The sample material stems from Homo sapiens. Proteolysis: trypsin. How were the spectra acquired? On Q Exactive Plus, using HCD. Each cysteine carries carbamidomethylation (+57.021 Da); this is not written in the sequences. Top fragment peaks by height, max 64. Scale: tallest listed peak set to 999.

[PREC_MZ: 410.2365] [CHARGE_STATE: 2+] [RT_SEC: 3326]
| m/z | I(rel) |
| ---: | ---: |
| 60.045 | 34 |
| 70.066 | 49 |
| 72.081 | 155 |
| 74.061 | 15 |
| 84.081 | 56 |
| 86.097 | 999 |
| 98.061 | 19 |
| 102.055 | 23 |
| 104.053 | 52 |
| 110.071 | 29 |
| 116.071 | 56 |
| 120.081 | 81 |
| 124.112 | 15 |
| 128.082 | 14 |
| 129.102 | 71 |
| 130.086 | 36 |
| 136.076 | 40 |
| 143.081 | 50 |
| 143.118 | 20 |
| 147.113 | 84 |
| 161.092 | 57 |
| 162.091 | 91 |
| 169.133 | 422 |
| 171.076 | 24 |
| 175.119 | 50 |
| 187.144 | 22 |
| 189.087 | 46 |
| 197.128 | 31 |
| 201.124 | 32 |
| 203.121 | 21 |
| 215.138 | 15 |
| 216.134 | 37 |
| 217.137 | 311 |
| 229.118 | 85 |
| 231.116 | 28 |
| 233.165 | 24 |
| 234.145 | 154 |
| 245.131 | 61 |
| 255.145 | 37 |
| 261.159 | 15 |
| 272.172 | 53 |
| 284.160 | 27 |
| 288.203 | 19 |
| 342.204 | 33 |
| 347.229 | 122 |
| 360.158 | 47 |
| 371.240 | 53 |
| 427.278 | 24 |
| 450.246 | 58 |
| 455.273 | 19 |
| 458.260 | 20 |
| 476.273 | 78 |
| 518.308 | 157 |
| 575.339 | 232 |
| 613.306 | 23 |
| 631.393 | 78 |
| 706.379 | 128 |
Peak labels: immonium S at 60.045; immonium V at 72.081; immonium K-NH3 at 84.081; immonium L/I at 86.097; immonium E at 102.055; immonium M at 104.053; y1-H2O at 129.102; y1-NH3 at 130.086; y1 at 147.113; LS internal at 201.124; MV-CO internal at 203.121; y2-H2O at 216.134; a2 at 217.137; VE internal at 229.118; MV internal at 231.116; y2 at 234.145; b2 at 245.131; VEL internal at 342.204; y3 at 347.229; MVE internal at 360.158; y4-H2O at 458.260; y4 at 476.273; y5 at 575.339; y6 at 706.379
Interpretation: LMVELSK (90%)
Molecular formula: C36H66N8O11S; Precursor mass error: +1.5 ppm; Explained intensity: 63%; Bond coverage: 6 of 6; Neutral mass: 818.458 Da; Residues the ladder does not order: none